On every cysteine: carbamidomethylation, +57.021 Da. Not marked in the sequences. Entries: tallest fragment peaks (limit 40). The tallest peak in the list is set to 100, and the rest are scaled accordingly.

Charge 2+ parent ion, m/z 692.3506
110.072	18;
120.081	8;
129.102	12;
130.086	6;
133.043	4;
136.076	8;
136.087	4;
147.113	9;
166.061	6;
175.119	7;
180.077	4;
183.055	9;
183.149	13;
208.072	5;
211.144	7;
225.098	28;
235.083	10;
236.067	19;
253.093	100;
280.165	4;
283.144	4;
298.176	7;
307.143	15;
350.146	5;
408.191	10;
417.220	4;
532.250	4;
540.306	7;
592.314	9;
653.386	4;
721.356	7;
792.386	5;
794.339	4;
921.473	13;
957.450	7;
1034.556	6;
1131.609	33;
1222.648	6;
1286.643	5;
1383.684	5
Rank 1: DHPLSIELATCK
Estimated probability: 99%
PTMs: only the fixed ones | Molecular formula: C59H98N16O20S | Mass error: +0.2 ppm | Matched intensity: 76% | Backbone bonds with an ion: 8 of 11 | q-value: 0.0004 | Residues whose order the peaks leave open: D1-H2, S5-I6, L8-A9
Ions assigned: 110.072 = imm. H, 129.102 = y_1-H2O+, 130.086 = y_1-NH3+, 133.043 = imm. C(cam), 147.113 = y_1+, 183.149 = PL-CO internal, 211.144 = PL internal, 225.098 = a_2+, 235.083 = b_2-H2O+, 253.093 = b_2+, 280.165 = PLS-H2O internal, 298.176 = PLS internal, 307.143 = y_2+, 350.146 = b_3+, 408.191 = y_3+, 532.250 = b_5-H2O+, 540.306 = PLSIE internal, 592.314 = y_5+, 653.386 = PLSIEL internal, 721.356 = y_6+, 792.386 = b_7+, 921.473 = y_8+, 1034.556 = y_9+, 1131.609 = y_10+

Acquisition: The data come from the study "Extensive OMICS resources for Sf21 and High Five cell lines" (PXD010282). The study's record names Spodoptera frugiperda and Trichoplusia ni. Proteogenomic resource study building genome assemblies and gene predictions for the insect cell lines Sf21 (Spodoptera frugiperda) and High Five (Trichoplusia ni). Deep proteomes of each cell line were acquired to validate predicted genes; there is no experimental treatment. The sample: strain: Sf21; material: cells; extract: tryptic peptides, high pH reversed-phase prefractionated; method: MaxQuant Andromeda peak list, HCD FTMS. The protein sample was treated with trypsin for digestion. Peaks come from MaxQuant's processed lists, in which most multiply charged fragments are given as 1+.